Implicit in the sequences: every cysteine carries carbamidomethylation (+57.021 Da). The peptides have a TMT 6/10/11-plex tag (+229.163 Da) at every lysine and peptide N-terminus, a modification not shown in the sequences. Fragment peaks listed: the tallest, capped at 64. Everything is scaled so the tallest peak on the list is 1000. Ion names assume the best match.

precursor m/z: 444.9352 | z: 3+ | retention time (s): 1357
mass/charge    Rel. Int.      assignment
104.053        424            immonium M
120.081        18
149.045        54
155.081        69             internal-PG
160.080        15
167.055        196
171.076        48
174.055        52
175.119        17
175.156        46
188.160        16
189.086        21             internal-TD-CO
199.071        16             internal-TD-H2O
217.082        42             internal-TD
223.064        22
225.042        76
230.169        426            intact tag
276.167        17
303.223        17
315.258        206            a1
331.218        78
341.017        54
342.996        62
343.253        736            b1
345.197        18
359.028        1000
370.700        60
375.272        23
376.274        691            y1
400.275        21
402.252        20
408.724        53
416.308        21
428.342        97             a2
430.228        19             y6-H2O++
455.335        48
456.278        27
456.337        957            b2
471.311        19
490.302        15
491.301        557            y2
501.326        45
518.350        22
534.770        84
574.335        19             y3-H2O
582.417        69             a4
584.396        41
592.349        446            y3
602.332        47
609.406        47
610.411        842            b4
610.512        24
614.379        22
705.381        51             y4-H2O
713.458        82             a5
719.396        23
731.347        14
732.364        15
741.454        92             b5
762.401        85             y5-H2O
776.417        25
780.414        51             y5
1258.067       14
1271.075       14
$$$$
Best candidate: LIPGMTDK
Probability: 0.99
Could also be: none found
Chemical formula: C54[13C]8H107N11[15N]2O16S | Calculated mass: 1331.7889 Da | Error: -3.8 ppm | Share of listed intensity explained: 70% | Cleavages seen: 7 of 7 | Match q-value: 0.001 | Order taken from the database: none

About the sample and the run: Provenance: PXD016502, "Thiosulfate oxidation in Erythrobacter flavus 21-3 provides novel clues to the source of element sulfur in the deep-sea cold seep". The biological source of the sample is Qipengyuania flava. Experimental condition: strain: 21-3; genome: CP032228; material: cells; genotype: wild type; medium: 2216E marine broth in artificial seawater. enzyme=trypsin. Tandem mass spectra were obtained on Q Exactive Plus by means of HCD fragmentation.